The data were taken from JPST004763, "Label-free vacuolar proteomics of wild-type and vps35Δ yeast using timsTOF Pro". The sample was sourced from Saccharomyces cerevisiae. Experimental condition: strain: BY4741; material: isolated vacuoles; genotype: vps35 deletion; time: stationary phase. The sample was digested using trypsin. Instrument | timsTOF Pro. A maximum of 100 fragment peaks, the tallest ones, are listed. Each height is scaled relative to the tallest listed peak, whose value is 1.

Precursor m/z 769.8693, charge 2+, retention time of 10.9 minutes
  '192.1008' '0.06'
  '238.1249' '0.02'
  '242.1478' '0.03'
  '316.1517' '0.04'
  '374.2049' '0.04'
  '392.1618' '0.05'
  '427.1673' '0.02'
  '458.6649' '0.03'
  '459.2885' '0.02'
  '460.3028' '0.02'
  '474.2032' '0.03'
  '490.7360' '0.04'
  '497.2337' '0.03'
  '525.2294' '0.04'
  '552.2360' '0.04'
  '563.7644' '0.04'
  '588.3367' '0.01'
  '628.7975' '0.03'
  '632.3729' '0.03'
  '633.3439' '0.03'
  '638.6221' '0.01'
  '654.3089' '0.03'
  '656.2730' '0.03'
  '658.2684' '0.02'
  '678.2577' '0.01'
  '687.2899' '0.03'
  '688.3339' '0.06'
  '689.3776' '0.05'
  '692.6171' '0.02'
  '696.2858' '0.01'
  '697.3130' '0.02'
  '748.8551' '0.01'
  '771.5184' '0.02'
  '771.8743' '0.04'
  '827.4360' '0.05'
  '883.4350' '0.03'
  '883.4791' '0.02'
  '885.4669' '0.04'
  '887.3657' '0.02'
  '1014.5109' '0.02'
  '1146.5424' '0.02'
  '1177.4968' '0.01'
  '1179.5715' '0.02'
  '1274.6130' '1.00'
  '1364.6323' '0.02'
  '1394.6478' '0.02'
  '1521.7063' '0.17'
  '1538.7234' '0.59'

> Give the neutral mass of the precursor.
(m/z − 1.00728) × 2 = 1537.724 Da.

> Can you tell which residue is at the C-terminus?
That is lysine (K).

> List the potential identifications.
- YTPYMGHTEALQK (confidence 99%)

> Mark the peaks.
242.1478 -> internal-LQ | 392.1618 -> internal-PYM | 459.2885 -> y_4 | 497.2337 -> a_4 | 525.2294 -> b_4 | 588.3367 -> y_5 | 628.7975 -> y_11-H2O 2+ | 656.2730 -> b_5 | 687.2899 -> internal-PYMGHT | 688.3339 -> y_12 2+ | 689.3776 -> y_6 | 883.4791 -> y_8 | 1014.5109 -> y_9 | 1274.6130 -> y_11 | 1538.7234 -> p

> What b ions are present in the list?
b4 and b5.